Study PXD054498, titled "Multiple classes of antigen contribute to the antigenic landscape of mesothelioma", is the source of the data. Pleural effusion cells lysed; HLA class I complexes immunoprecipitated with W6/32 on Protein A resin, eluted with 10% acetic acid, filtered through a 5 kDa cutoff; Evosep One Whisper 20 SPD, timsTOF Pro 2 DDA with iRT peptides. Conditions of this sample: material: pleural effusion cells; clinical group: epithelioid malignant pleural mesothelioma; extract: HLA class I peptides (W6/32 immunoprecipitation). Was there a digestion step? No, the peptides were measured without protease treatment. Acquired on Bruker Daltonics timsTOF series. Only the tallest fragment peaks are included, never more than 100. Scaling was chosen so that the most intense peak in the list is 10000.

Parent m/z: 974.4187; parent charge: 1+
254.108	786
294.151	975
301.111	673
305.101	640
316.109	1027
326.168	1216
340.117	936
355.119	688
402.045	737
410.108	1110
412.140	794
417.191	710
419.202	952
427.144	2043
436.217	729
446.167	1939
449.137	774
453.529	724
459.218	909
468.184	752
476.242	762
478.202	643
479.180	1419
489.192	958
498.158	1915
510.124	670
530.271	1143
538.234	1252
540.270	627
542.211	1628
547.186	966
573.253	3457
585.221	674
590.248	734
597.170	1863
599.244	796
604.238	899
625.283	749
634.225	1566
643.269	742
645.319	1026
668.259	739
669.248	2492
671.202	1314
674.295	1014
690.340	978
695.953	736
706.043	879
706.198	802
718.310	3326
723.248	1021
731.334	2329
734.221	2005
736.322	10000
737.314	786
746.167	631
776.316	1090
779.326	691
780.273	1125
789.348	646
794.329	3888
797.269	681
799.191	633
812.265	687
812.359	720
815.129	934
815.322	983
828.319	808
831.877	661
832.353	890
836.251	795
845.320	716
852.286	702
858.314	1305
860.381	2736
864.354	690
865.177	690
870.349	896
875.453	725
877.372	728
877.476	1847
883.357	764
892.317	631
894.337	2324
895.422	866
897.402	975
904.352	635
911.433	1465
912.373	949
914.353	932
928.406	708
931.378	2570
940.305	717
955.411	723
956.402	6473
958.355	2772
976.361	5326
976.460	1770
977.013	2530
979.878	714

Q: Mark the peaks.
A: 530.271 (y4); 674.295 (y6 +GS); 731.334 (y7 +G); 860.381 (y8 +E); 301.111 (b3 +NEG); 573.253 (b6 +GSK); 736.322 (b7 +Y); 340.117 (b4-H2O); 427.144 (b5-H2O); 718.310 (b7-H2O); 776.316 (b8-NH3); 956.402 (parent-H2O); 436.217 (internal GSKY); 737.314 (b7 iso1)

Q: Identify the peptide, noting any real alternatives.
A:
- NEGGSKYGY (0.99)

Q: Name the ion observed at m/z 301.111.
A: The identity of the m/z 301.111 peak is b3: the first 3 residues (NEG), charge 1+.